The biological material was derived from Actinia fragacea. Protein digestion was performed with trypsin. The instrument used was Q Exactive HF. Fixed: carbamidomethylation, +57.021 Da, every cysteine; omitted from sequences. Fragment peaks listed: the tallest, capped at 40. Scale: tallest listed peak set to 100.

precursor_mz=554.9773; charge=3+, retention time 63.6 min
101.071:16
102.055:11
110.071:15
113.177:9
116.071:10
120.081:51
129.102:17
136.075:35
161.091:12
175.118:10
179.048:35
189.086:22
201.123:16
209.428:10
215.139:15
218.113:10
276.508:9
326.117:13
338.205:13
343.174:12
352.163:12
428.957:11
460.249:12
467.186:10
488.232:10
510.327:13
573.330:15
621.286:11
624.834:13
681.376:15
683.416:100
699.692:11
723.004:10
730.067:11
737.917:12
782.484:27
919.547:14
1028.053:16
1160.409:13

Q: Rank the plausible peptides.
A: TSLLDDVHVPAINIR (confident, 99%)

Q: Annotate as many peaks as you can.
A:
175.118	y1
683.416	y6
782.484	y7
919.547	y8
624.834	y11^2+
681.376	y12^2+
737.917	y13^2+
189.086	b2
161.091	a2
467.186	internal DDVH
110.071	immonium H

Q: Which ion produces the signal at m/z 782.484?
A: Ion y7 is the peak at m/z 782.484: the last 7 residues (VPAINIR), charge 1+.

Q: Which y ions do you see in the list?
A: y1, y6, y7, y8, y11, y12 and y13.